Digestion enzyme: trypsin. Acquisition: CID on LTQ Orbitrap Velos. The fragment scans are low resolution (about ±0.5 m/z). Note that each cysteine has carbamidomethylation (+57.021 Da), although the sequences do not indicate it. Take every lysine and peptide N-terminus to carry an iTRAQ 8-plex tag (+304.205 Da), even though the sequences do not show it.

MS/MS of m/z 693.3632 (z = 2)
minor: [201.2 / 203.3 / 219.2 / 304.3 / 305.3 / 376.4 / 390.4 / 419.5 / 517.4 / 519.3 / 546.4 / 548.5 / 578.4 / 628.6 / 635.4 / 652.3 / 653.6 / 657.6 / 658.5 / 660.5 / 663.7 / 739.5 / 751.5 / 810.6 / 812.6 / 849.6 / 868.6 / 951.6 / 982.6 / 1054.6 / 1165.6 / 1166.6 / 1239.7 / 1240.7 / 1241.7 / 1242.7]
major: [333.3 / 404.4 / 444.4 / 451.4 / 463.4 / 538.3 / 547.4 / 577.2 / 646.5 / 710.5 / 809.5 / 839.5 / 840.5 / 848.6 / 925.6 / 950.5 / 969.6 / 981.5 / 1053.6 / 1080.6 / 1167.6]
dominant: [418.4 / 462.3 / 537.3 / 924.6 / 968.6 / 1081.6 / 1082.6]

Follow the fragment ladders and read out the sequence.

Neutral precursor mass: 1384.712 Da, from m/z 693.3632 at charge 2+.

y series | from C-terminus | start H2O + H+ (19.018):
y(n) 333.3: +314.3 = maybe Q + W; order not shown
y(n) 462.3: +129.0 = E
y(n) 577.2: +114.9 = D
y(n) 839.5: +262.3 = maybe D + F, or D + M(+15.99), or M + M, or V + Y; order not shown
y(n) 968.6: +129.1 = E
Intact peptide (MH+) less the final y ion: 417.1 = L/I with the terminal +304.21

b series, read from the N-terminus, beginning at a proton (1.007):
b1 418.4: +417.4 = L/I with the terminal +304.21
b2 547.4: +129.0 = E
b3 710.5: +163.1 = Y
b4 809.5: +99.0 = V
b5 924.6: +115.1 = D
b6 1053.6: +129.0 = E
MH+ - H2O - last b ion: 314.1 = maybe Q + W; order not shown

Combined: LEYVDE<gap 314.3>. These steps give only the mass of each gap. Mass does not tell L from I, so L stands for either.

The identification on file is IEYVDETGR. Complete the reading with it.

The gap of 314.3 is TGR, calculated 314.170.
Whole peptide: calculated 1384.714 Da, measured 1384.712.

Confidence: 99%
Matched peaks: {"y3": 333.3, "a1": 390.4, "b1": 418.4, "b1 M+1": 419.5, "y4-H2O": 444.4, "y4": 462.3, "y4 M+1": 463.4, "a2": 519.3, "b2": 547.4, "b2 M+1": 548.5, "y5": 577.2, "y5 M+1": 578.4, "b3": 710.5, "b4": 809.5, "b4 M+1": 810.6, "y7": 839.5, "y7 M+1": 840.5, "b5": 924.6, "b5 M+1": 925.6, "y8-H2O": 950.5, "y8-H2O M+1": 951.6, "y8": 968.6, "y8 M+1": 969.6, "b6": 1053.6, "b6 M+1": 1054.6}